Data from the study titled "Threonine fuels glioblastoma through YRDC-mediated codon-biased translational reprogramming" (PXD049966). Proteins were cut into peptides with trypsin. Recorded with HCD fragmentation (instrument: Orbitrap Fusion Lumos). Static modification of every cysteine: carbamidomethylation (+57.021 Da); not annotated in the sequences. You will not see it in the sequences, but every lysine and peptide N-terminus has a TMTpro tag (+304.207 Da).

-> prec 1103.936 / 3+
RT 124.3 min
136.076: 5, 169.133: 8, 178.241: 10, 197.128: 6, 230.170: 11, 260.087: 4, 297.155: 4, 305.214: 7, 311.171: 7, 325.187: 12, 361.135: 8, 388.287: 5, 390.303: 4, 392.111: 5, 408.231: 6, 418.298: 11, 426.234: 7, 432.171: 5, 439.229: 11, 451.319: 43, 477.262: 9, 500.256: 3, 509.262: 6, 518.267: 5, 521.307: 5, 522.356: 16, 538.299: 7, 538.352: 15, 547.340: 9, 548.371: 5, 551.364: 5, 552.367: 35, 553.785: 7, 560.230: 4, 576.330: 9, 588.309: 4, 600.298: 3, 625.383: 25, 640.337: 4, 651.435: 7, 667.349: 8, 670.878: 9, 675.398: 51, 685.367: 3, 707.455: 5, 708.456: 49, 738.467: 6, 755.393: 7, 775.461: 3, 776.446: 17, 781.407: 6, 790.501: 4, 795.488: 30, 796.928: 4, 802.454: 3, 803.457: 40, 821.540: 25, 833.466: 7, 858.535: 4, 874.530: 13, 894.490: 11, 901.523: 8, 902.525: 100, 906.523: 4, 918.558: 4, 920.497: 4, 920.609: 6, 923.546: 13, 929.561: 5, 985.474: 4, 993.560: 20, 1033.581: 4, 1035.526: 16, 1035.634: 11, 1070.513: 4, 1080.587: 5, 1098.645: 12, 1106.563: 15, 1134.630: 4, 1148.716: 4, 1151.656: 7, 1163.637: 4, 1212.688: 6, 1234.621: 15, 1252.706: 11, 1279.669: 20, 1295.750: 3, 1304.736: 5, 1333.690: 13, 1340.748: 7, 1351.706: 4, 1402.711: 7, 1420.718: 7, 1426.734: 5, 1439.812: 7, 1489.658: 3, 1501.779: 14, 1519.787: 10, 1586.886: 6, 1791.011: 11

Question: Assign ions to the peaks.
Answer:
y1 +K: 451.319
y2 +S: 538.352
y3 +S: 625.383
y4 +L: 738.467
y5 +G: 795.488
y6 +Q: 923.546
y8 +DL: 1151.656
y9 +T: 1252.706
y14: 1791.011
b2 +GD: 477.262
b3 +V: 576.330
b4 +V: 675.398
b5 +T: 776.446
b6 +G: 833.466
b7 +S: 920.497
b8 +D: 1035.526
b9 +A: 1106.563
b10 +Q: 1234.621
b11 +V: 1333.690
b12 +S: 1420.718
b13 +V: 1519.787
y6-NH3: 906.523
y8-NH3: 1134.630
b12-H2O: 1402.711
b13-H2O: 1501.779
int. GSD: 260.087
int. PVQ: 325.187
int. TGSD: 361.135
int. PVQT: 426.234
whole tag: 305.214

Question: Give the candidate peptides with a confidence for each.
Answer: GDVVTGSDAQVSVPVQTLTDLQGLSSK
Posterior probability: 0.99
Could also be: none close

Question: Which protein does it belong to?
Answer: Isoform 2 of TBC1 domain family member 5 (TBC1D5, Q92609-2), residues 530 to 556.